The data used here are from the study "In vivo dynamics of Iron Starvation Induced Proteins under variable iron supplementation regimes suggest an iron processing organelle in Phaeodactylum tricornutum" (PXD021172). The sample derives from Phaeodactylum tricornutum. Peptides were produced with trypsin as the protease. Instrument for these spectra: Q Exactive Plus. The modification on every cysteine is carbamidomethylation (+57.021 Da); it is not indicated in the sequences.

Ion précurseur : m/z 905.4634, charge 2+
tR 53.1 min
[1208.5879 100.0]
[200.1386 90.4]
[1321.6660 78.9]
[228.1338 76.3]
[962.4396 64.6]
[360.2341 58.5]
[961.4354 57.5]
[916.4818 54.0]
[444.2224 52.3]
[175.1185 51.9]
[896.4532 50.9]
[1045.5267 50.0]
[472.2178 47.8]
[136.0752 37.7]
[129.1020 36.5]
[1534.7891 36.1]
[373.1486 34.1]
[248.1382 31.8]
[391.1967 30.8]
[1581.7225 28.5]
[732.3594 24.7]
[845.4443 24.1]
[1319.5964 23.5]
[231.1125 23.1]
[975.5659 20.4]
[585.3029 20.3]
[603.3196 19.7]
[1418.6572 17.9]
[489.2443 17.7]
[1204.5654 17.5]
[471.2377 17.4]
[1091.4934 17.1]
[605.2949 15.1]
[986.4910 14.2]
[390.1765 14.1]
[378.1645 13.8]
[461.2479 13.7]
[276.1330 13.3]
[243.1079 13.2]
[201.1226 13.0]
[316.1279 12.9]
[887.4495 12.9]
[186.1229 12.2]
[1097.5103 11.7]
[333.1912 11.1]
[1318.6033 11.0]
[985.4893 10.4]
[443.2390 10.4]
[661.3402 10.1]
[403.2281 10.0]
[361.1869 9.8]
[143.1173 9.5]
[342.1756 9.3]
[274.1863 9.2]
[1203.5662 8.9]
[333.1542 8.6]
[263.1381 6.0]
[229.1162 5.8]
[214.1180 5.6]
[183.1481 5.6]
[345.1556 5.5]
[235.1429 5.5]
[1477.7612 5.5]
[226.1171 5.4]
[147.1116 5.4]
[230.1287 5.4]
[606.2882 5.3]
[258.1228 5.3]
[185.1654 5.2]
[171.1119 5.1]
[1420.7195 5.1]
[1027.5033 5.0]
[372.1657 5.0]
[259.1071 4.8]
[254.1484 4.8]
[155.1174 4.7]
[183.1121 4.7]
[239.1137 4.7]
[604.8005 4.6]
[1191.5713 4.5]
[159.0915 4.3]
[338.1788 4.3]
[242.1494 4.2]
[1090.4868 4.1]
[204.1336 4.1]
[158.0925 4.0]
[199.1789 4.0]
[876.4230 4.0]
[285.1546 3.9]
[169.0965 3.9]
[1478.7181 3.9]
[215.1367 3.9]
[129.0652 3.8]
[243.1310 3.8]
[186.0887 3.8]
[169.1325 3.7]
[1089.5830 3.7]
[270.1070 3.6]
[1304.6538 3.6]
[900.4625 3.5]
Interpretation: QFGGVIYEALEQDGKR - firm
PTMs: none
Share of listed intensity explained: 50%
Backbone bonds with an ion: 12 of 15
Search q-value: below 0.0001
Organism: Phaeodactylum tricornutum
Observed mass: 1808.912 Da
Explained peaks:
136.08 → imm(Y)
158.09 → y1-NH3
175.12 → y1
186.12 → int GK
214.12 → int GGV
215.14 → int LE-CO
243.13 → int LE
248.14 → a2
258.12 → b2-H2O
259.11 → b2-NH3
276.13 → b2
316.13 → b3-NH3
333.15 → b3
360.23 → y3
361.19 → int FGGV
372.17 → b4-H2O
373.15 → b4-NH3
390.18 → b4
461.25 → a5
471.24 → b5-H2O
472.22 → b5-NH3
489.24 → b5
585.30 → b6-NH3
603.32 → y5
604.80 → y10^2
661.34 → y11^2
732.36 → y6
845.44 → y7
876.42 → b8-H2O
896.45 → prec-H2O^2
916.48 → y8
1045.53 → y9
1191.57 → y10-NH3
1208.59 → y10
1304.65 → y11-NH3
1321.67 → y11
1477.76 → y13
1534.79 → y14